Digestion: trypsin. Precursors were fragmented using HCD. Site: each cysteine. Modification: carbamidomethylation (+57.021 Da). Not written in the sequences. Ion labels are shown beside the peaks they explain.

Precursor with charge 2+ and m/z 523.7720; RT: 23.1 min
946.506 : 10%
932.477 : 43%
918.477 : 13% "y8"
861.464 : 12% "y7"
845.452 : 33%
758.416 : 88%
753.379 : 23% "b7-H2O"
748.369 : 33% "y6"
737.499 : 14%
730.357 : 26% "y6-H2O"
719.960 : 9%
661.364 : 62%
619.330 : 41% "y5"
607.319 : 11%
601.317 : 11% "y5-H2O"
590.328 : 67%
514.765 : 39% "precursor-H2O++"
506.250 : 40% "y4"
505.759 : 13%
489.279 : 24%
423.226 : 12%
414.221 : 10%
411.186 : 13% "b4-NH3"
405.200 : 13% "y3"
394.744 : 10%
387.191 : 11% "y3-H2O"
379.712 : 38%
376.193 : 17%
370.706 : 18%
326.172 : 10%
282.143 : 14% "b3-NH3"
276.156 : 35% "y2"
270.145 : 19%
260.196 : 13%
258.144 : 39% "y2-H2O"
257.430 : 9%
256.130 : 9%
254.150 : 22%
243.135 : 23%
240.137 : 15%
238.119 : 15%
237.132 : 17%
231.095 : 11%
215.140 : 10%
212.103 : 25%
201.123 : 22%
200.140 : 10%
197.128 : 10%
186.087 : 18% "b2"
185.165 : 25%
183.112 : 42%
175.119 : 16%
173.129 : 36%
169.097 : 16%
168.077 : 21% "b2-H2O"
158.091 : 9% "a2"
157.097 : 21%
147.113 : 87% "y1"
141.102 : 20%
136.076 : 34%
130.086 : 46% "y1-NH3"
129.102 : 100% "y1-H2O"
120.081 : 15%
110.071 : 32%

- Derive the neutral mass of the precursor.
  1045.529 Da = 2 × (m/z − 1.00728).

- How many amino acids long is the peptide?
  9 residues.

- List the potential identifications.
  QGLELTEEK [99%]

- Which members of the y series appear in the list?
  y1, y2, y3, y4, y5, y6, y7 and y8.

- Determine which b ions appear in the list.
  b2.

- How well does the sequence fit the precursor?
  Calc. m/z 523.7719, error +0.3 ppm.

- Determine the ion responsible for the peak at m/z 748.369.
  You are looking at y6 at m/z 748.369, which corresponds to the last 6 residues (ELTEEK), charge 1+.